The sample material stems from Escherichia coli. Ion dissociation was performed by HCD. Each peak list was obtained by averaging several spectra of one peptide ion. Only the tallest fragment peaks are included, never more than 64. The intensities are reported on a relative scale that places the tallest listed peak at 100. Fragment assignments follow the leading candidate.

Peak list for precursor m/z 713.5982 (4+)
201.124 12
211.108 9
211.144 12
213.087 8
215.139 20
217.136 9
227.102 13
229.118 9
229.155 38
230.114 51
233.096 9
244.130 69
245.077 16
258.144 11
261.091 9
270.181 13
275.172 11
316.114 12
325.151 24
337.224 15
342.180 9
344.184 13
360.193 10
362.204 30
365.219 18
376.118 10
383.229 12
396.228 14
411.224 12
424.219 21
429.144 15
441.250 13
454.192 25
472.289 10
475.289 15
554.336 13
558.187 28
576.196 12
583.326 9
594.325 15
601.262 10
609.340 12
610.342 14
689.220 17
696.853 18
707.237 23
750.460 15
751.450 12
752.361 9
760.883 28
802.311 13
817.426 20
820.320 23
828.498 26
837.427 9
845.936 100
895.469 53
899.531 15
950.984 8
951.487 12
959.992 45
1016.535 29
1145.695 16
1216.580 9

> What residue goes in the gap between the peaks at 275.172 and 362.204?
The two peaks differ by 87.032; this matches serine (S), residue mass 87.032.

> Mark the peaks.
275.172 [y2]; 362.204 [y3]; 475.289 [y4]; 696.853 [y11^2]; 760.883 [y12^2]; 817.426 [y13^2]; 845.936 [y14^2]; 895.469 [y15^2]; 959.992 [y16^2]; 1016.535 [y17^2]; 261.091 [b2]; 576.196 [b5]; 707.237 [b6]; 820.320 [b7]; 258.144 [y2-NH3]; 837.427 [y14-NH3^2]; 950.984 [y16-H2O^2]; 951.487 [y16-NH3^2]; 429.144 [b4-H2O]; 558.187 [b5-H2O]; 802.311 [b7-H2O]; 233.096 [a2]; 201.124 [int(LS)]; 211.108 [int(EV-H2O)]; 229.118 [int(EV)]; 245.077 [int(DE)]; 270.181 [int(VGL)]; 316.114 [int(ADE)]; 376.118 [int(DEM)]

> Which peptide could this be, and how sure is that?
EMADEMILEVGLQMMREELQLSQK 0.99

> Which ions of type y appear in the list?
y2, y3, y4, y11, y12, y13, y14, y15, y16 and y17.

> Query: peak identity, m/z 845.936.
The identity of the m/z 845.936 peak is y14^2: the last 14 residues (GLQMMREELQLSQK), charge 2+.

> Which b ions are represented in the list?
b2, b5, b6 and b7.

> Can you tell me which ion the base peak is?
The ion at m/z 845.936 is y14^2, corresponding to the last 14 residues (GLQMMREELQLSQK), charge 2+.